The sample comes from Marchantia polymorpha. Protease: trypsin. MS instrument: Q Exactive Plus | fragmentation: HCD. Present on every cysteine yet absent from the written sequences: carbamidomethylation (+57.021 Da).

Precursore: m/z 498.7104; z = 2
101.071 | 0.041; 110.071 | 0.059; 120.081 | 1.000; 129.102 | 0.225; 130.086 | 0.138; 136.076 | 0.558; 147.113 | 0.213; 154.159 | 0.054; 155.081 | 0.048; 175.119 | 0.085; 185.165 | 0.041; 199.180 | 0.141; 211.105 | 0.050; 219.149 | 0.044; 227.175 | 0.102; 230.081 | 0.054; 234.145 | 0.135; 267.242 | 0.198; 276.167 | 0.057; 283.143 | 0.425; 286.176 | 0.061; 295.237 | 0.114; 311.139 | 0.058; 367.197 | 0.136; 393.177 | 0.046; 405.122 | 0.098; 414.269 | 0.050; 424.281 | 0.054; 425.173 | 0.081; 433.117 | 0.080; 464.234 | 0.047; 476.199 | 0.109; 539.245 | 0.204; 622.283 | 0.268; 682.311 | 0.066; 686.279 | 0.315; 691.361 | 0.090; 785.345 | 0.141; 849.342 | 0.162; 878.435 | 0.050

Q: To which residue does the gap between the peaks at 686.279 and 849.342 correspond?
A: Between the peaks lies a gap of 163.063, matching tyrosine (Y), for which the residue mass is 163.063.

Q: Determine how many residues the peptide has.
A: 8 residues in total.

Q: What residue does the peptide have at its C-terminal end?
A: Residue: lysine (K).

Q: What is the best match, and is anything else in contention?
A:
#1 FYM(ox)GDGYK, probability 99%

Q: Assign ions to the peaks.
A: 147.113 [y1] | 367.197 [y3] | 539.245 [y5] | 686.279 [y6] | 849.342 [y7] | 425.173 [y7(2+)] | 311.139 [b2] | 129.102 [y1-H2O] | 130.086 [y1-NH3] | 622.283 [y6-CH4SO] | 785.345 [y7-CH4SO] | 393.177 [y7-CH4SO(2+)] | 283.143 [a2] | 120.081 [imm F] | 136.076 [imm Y]

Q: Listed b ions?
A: b2.

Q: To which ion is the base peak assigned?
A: mz=120.081; ion=imm F; description=the immonium ion of phenylalanine

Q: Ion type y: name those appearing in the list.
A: y1, y3, y5, y6 and y7.